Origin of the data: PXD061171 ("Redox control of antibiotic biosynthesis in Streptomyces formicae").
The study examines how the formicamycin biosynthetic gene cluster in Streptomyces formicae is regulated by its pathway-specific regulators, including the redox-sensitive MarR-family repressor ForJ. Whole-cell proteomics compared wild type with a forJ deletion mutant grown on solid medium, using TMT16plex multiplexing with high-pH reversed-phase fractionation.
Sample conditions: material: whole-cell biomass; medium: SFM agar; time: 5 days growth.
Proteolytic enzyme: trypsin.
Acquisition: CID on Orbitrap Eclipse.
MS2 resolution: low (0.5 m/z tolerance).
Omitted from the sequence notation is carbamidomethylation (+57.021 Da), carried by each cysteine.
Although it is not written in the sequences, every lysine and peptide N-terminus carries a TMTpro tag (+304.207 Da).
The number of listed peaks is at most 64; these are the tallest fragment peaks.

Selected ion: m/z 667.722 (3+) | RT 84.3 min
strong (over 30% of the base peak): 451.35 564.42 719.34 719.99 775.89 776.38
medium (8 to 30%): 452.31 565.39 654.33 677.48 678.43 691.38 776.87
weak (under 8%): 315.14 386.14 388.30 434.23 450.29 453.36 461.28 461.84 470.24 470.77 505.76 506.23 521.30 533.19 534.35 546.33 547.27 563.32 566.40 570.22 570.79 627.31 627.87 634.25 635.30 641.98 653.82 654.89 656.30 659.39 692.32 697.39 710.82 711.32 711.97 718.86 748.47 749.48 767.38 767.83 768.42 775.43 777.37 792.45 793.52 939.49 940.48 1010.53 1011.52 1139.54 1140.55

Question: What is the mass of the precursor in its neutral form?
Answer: 2000.144 Da, calculated as (m/z − 1.00728) × 3.

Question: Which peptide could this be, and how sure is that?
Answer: ETGVTFAENALLK, 0.99

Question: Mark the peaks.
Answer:
y1	451.35
y2	564.42
y3	677.48
y4	748.47
b1	434.23
b4	691.38
b5	792.45
b6	939.49
b7	1010.53
b7^2	505.76
b8	1139.54
b9^2	627.31
b11^2	719.34
b12^2	776.38
b6-18^2	461.28
b10-18^2 or b10-17^2	654.33
y1 M+1	452.31
y2 M+1	565.39
y3 M+1	678.43
b4 M+1	692.32
y4 M+1	749.48
b5 M+1	793.52
b7 M+1	1011.52

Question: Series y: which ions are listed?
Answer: y1, y2, y3 and y4.